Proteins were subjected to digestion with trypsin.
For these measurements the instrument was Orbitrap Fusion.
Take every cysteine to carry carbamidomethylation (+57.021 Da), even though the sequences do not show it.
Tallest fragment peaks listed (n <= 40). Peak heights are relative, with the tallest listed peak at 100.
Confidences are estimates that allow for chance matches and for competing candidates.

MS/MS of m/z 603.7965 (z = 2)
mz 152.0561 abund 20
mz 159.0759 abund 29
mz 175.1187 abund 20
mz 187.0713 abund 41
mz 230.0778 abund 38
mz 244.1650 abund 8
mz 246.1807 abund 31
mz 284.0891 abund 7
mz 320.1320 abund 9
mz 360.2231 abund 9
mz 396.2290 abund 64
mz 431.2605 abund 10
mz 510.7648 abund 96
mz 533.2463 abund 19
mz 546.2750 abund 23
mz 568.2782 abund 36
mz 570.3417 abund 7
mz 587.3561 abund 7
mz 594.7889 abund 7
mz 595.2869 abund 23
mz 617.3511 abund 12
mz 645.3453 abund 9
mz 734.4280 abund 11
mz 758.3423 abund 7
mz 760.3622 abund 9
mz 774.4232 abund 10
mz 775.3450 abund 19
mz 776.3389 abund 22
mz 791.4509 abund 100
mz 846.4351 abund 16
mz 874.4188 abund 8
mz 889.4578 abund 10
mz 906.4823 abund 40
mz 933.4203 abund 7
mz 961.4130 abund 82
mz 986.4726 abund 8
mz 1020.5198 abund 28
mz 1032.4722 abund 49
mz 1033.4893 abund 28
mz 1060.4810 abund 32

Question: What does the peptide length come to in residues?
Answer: Length: 11 residues.

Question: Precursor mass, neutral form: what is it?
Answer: 1205.578 Da, from (m/z − 1.00728) × 2.

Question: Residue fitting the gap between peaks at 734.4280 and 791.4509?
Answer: A difference of 57.0229 is observed; it matches glycine (G), residue mass 57.0215.

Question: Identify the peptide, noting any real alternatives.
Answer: ADNDGFRANVK, 99%

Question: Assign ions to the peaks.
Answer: 246.1807 (y2 +VK); 360.2231 (y3 +N); 431.2605 (y4 +A); 587.3561 (y5 +R); 734.4280 (y6 +F); 791.4509 (y7 +G); 396.2290 (y7++); 906.4823 (y8 +D); 1020.5198 (y9 +N); 510.7648 (y9++); 568.2782 (y10++ +D); 187.0713 (b2 +AD); 776.3389 (b7); 961.4130 (b9 +AN); 1060.4810 (b10 +V); 570.3417 (y5-NH3); 774.4232 (y7-NH3); 889.4578 (y8-NH3); 284.0891 (b3-NH3); 159.0759 (a2); 933.4203 (a9); 594.7889 (parent-H2O++); 595.2869 (parent-NH3++); 230.0778 (internal DN)

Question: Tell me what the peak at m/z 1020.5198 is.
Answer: m/z 1020.5198 is labelled y9, which refers to the last 9 residues (NDGFRANVK), charge 1+.